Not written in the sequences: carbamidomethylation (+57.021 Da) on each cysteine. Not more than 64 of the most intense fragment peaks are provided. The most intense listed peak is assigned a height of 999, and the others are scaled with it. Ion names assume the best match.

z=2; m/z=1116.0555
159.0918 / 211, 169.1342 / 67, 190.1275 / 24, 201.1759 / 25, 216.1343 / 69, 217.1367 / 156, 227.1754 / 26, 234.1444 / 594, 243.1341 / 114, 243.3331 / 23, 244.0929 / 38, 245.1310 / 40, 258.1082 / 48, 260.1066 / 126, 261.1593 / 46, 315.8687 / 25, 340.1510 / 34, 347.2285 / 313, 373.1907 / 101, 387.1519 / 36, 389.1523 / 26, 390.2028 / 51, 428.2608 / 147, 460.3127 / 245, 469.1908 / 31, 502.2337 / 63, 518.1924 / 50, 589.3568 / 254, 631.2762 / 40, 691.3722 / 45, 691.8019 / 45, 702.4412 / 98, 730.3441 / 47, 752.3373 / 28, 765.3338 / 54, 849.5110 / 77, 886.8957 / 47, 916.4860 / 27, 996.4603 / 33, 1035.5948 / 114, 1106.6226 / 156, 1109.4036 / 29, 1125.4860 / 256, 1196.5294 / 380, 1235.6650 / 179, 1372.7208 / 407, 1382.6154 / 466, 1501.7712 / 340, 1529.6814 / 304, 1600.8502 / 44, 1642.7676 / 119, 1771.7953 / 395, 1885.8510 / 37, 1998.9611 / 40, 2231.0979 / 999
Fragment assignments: [(234.1444, "y2 +SK"), (347.2285, "y3 +L"), (460.3127, "y4 +L"), (589.3568, "y5 +E"), (702.4412, "y6 +I"), (849.5110, "y7 +F"), (1035.5948, "y8 +W"), (1106.6226, "y9 +A"), (1235.6650, "y10 +E"), (1372.7208, "y11 +H"), (1501.7712, "y12 +E"), (1600.8502, "y13 +V"), (245.1310, "b2 +IM"), (373.1907, "b3 +Q"), (502.2337, "b4 +E"), (631.2762, "b5 +E"), (730.3441, "b6 +V"), (996.4603, "b8 +EH"), (1125.4860, "b9 +E"), (1196.5294, "b10 +A"), (1382.6154, "b11 +W"), (691.8019, "b11++"), (1529.6814, "b12 +F"), (765.3338, "b12++"), (1642.7676, "b13 +I"), (1771.7953, "b14 +E"), (216.1343, "y2-H2O"), (217.1367, "a2"), (2231.0979, "prec"), (227.1754, "int. LL"), (243.1341, "int. IE"), (258.1082, "int. QE"), (260.1066, "int. MQ"), (261.1593, "int. FI"), (387.1519, "int. QEE"), (389.1523, "int. MQE"), (390.2028, "int. FIE"), (518.1924, "int. MQEE"), (159.0918, "W immonium")]
Peptide candidates: {"IMQEEVEHEAWFIELLSK": 0.99}
Formula: C102H155N23O31S | Theoretical neutral mass: 2230.0980 Da | Intensity explained: 91% | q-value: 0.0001 | Protein match: Ferritin, Dps family protein (dps3, A0A060HM71) | Residues: 158-175 | Organism: Nitrososphaera viennensis | Precursor neutral mass: 2230.096 Da

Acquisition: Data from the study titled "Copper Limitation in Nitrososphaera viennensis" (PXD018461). The biological source of the sample is Nitrososphaera viennensis EN76. The sample: strain: EN76; material: cells; treatment: copper limitation (TETA chelator); time: 13 days; extract: TRIzol protein extract. Protein digestion was performed with trypsin. Note that the instrument was Q Exactive Plus. These are deconvoluted peaks, so an ion of higher charge, the precursor included, can appear at its 1+ m/z.